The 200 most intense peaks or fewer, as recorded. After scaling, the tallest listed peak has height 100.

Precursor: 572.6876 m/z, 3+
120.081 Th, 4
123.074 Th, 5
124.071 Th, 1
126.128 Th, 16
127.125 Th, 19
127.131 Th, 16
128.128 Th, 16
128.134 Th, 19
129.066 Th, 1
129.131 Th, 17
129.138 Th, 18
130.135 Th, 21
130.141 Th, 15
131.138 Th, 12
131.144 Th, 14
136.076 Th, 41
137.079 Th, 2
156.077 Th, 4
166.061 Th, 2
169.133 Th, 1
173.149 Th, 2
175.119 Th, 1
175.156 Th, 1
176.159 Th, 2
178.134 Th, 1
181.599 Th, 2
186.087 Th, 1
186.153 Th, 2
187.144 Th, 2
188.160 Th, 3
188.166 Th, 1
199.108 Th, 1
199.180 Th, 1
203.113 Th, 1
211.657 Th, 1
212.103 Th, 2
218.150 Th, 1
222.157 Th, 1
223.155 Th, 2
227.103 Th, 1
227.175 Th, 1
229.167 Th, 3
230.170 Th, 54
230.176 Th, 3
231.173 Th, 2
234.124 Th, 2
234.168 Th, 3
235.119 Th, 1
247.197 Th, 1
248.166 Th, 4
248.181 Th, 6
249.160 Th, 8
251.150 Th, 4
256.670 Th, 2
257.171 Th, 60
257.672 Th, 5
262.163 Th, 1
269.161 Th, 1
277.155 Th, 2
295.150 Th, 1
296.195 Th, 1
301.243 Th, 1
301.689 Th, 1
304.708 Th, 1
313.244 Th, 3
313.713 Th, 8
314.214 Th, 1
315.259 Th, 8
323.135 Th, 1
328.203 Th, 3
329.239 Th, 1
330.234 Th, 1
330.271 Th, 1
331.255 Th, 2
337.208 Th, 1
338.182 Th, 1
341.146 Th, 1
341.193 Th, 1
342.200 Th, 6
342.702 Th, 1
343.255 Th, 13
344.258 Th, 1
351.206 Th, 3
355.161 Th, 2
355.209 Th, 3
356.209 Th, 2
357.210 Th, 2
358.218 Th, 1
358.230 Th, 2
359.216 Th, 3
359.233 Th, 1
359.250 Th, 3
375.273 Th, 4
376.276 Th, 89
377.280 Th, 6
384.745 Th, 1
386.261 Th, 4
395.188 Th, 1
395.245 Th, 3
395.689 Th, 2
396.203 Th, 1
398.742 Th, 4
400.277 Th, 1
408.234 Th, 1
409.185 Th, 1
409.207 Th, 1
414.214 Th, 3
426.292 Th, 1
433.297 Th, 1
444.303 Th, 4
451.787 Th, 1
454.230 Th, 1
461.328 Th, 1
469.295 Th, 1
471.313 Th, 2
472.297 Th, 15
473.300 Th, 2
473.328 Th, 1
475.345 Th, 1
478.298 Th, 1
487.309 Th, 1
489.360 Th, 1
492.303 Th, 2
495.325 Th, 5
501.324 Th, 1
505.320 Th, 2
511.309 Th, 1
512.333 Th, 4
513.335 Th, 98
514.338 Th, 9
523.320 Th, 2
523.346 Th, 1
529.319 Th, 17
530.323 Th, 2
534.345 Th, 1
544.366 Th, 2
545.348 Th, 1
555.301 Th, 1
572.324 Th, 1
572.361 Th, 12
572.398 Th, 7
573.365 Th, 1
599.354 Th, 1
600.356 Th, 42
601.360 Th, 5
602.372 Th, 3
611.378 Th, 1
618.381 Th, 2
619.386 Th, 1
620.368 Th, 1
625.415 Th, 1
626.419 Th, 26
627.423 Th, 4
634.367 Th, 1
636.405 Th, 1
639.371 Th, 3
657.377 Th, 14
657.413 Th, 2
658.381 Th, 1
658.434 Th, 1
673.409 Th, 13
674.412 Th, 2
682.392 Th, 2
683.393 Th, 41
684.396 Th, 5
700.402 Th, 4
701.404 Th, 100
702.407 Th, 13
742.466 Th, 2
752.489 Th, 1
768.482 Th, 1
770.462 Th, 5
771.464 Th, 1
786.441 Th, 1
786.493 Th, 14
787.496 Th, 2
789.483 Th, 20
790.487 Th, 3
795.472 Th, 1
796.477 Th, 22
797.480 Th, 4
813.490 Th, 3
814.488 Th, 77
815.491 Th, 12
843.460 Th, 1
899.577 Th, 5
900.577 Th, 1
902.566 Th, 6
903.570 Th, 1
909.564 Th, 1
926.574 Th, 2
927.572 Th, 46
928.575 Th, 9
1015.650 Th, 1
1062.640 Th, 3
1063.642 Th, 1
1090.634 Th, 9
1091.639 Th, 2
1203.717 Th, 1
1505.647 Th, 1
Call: (tmt)-IEGATLLYIHK(tmt) (confidence 0.99)
Modifications: a TMT 6/10/11-plex tag on the N-terminus and a TMT 6/10/11-plex tag on K11
Elemental formula: C75[13C]8H136N16[15N]2O20
Intensity explained: 84%
Source protein: Exocyst complex component 8 (Exoc8, O54924)
Position in protein: 439-449
Protein's organism: Rattus norvegicus
Residues whose order the peaks leave open: none
Fragment matches:
- 126.13: tag reporter
- 127.13: tag reporter
- 127.13: tag reporter
- 128.13: tag reporter
- 128.13: tag reporter
- 129.07: int GA
- 129.13: tag reporter
- 129.14: tag reporter
- 130.14: tag reporter
- 130.14: tag reporter
- 131.14: tag reporter
- 131.14: tag reporter
- 136.08: Y immonium
- 137.08: Y immonium M+1
- 199.18: int LL-CO
- 223.16: int IH-CO
- 227.18: int LL
- 230.17: whole tag
- 231.17: whole tag M+1
- 249.16: int LY-CO
- 251.15: int IH
- 257.17: y2++
- 257.67: y2++ M+1
- 277.16: int LY
- 313.71: y3++
- 314.21: y3++ M+1
- 315.26: a1+
- 343.26: b1+
- 344.26: b1+ M+1
- 359.25: y1-NH3+
- 376.28: y1+
- 377.28: y1+ M+1
- 395.25: y4++
- 414.21: int YIH
- 444.30: a2+
- 451.79: y5++
- 472.30: b2+
- 473.30: b2+ M+1
- 495.33: y2-H2O+
- 501.32: a3+
- 511.31: b3-H2O+
- 513.34: y2+
- 514.34: y2+ M+1
- 529.32: b3+
- 530.32: b3+ M+1
- 572.36: a4+
- 573.37: a4+ M+1
- 600.36: b4+
- 601.36: b4+ M+1
- 626.42: y3+
- 627.42: y3+ M+1
- 673.41: a5+
- 674.41: a5+ M+1
- 683.39: b5-H2O+
- 684.40: b5-H2O+ M+1
- 701.40: b5+
- 702.41: b5+ M+1
- 786.49: a6+
- 787.50: a6+ M+1
- 789.48: y4+
- 790.49: y4+ M+1
- 796.48: b6-H2O+
- 797.48: b6-H2O+ M+1
- 814.49: b6+
- 815.49: b6+ M+1
- 899.58: a7+
- 900.58: a7+ M+1
- 902.57: y5+
- 903.57: y5+ M+1
- 909.56: b7-H2O+
- 927.57: b7+
- 928.58: b7+ M+1
- 1015.65: y6+
- 1062.64: a8+
- 1063.64: a8+ M+1
- 1090.63: b8+
- 1091.64: b8+ M+1
- 1203.72: b9+

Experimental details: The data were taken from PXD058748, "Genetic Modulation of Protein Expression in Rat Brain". The sample material stems from Rattus norvegicus. The proteins underwent trypsin digestion. Tandem mass spectra were obtained on Orbitrap Fusion by means of HCD fragmentation.